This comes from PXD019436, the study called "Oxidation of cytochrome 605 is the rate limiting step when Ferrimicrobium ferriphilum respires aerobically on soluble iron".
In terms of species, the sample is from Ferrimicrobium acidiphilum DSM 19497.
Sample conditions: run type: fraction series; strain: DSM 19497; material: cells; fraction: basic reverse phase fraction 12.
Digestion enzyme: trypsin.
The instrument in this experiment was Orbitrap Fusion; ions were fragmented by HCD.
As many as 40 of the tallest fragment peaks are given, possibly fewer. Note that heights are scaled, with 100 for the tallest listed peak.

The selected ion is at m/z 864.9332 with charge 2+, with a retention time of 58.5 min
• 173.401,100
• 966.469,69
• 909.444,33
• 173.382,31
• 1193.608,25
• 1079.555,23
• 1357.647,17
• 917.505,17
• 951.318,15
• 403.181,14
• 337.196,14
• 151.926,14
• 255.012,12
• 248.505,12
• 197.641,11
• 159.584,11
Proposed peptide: GLTTYNLGPFEFVDR
Match probability: 90%
Mods: none
Theoretical neutral mass: 1727.8519 Da
Precursor error: -0.0 ppm
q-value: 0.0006
Protein match: 2,3,4,5-tetrahydropyridine-2,6-dicarboxylate N-succinyltransferase (dapD, A0A0D8FWR3)
Neutral mass: 1727.852 Da
Order taken from the database: G1-Y5, P9-R15
Peak identities:
909.44  y7
966.47  y8
1079.56  y9
1193.61  y10